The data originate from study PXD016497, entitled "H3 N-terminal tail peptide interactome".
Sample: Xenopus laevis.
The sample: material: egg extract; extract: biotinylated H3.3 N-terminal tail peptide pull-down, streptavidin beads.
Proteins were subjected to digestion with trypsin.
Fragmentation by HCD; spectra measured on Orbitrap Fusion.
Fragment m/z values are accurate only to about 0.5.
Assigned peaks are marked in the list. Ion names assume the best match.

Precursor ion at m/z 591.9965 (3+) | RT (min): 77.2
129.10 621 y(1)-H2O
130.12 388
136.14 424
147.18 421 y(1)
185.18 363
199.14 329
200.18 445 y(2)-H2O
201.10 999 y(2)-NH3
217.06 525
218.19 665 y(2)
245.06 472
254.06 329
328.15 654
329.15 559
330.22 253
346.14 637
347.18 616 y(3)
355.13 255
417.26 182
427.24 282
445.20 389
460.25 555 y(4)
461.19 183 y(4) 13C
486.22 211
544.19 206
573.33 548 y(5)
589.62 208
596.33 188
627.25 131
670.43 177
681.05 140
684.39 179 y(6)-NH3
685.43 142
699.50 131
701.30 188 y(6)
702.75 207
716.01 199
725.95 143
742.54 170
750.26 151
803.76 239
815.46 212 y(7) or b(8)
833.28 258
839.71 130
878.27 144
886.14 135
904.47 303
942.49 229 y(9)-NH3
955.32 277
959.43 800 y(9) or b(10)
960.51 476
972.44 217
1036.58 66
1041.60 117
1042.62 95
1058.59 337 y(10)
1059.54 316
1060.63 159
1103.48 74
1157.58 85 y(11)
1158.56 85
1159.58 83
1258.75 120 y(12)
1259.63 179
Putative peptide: ASIPFTVVGSNQLIEAK 99%
Modified residues: none; Elemental formula: C80H132N20O25; Calculated mass: 1772.9672 Da; Error: +0.2 ppm; Intensity explained: 38%; Bond coverage: 9 of 16; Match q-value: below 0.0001; Order taken from the database: A1-F5, V8-N11